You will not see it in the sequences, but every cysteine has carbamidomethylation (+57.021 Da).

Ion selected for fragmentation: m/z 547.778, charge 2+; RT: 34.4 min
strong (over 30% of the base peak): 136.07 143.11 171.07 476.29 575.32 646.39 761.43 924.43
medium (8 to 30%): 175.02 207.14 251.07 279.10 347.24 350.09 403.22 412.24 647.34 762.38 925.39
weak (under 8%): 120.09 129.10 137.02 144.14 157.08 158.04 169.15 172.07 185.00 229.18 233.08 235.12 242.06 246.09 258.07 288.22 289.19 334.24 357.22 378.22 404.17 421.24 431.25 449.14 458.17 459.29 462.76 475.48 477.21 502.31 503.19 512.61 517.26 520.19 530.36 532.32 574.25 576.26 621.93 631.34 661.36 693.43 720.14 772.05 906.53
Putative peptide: AVYDAVETAR
Conf.: very high
Calculated monoisotopic mass: 1093.5404 Da
Matched intensity: 81%
Cleavages seen: 8 of 9
Matched peaks:
143.11  a2+
646.39  y6+
924.43  y8+
761.43  y7+
136.07  Y immonium
575.32  y5+
476.29  y4+
171.07  b2+
279.10  y5-H2O++
925.39  y8+ M+1
347.24  y3+
647.34  y6+ M+1
762.38  y7+ M+1
175.02  y1+
421.24  a4+
576.26  y5+ M+1
477.21  y4+ M+1
449.14  b4+
246.09  y2+
157.08  y1-H2O+
520.19  b5+
462.76  y8++
288.22  y5++
459.29  y4-NH3+
458.17  y4-H2O+
431.25  b4-H2O+
229.18  y2-NH3+
334.24  b3+
906.53  y8-H2O+
502.31  b5-H2O+

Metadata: Species in the dataset: Rhizobium sp. Leaf68 and Sphingomonas sp. Leaf257. The digest was prepared with trypsin. Acquired on Orbitrap Fusion with HCD. Expect fragment mass errors of up to 0.5 m/z.